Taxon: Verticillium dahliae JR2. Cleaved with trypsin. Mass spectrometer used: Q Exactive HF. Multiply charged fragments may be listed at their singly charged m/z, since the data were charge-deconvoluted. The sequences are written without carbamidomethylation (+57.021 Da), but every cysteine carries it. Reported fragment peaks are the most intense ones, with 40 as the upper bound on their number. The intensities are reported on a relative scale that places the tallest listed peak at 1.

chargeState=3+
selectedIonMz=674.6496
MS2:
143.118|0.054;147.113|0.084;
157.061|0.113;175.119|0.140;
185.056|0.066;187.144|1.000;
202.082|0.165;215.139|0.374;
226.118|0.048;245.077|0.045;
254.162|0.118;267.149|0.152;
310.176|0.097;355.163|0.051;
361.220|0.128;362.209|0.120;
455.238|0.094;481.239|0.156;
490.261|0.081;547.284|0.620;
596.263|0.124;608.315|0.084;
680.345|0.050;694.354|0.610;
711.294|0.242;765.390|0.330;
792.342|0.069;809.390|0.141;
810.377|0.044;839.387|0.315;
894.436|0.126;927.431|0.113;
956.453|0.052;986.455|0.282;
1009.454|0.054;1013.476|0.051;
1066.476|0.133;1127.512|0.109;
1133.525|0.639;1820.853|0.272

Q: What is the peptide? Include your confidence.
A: SNPRPQEFGDEAFGESVR, 0.99

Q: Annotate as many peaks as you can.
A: y1 = 175.119; b2-17 = 185.056; b2 = 202.082; internal-PQ = 226.118; internal-DE = 245.077; internal-PR = 254.162; internal-PQE = 355.163; y3 = 361.220; b4 = 455.238; y4 = 490.261; y5 = 547.284; internal-PRPQE = 608.315; b6 = 680.345; y6 = 694.354; y7 = 765.390; b7 = 809.390; y8 = 894.436; b8 = 956.453; y9 = 1009.454; b9 = 1013.476; y10 = 1066.476; y16 = 1820.853

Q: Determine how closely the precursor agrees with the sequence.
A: Theory gives m/z 674.6486; the error is then +1.5 ppm.